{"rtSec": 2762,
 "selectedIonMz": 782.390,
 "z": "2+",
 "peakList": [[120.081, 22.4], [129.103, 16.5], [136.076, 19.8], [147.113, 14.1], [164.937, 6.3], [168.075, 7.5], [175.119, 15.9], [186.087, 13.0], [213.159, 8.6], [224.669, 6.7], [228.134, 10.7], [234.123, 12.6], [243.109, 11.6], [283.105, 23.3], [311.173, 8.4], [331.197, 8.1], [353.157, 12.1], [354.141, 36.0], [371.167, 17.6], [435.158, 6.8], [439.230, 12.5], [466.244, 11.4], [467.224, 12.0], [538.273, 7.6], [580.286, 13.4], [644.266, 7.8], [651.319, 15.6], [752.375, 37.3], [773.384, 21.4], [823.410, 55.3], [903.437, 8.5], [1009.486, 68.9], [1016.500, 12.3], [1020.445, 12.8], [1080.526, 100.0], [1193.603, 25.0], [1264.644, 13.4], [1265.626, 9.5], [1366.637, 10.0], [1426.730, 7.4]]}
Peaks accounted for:
y1+: 175.119
y4+: 466.244
y6+: 580.286
y7+: 651.319
y8+: 752.375
y9+: 823.410
y10+: 1009.486
y11+: 1080.526
y12+: 1193.603
y13+: 1264.644
b2+: 186.087
b4+: 371.167
b2-H2O+: 168.075
b3-NH3+: 283.105
b4-H2O+: 353.157
b4-NH3+: 354.141
b5-NH3+: 467.224
precursor-H2O++: 773.384
internal-GNA: 243.109
imm(F): 120.081
Ranked matches: {"QGNALAWATAGGSGFR": 0.99}
Mods: none; Calculated monoisotopic mass: 1562.7590 Da; Share of listed intensity explained: 72%; Cleavages seen: 11 of 15; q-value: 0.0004

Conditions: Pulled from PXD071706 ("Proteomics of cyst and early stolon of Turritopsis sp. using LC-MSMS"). Proteins were subjected to digestion with trypsin. Spectra were acquired by HCD fragmentation; the instrument was LTQ Orbitrap.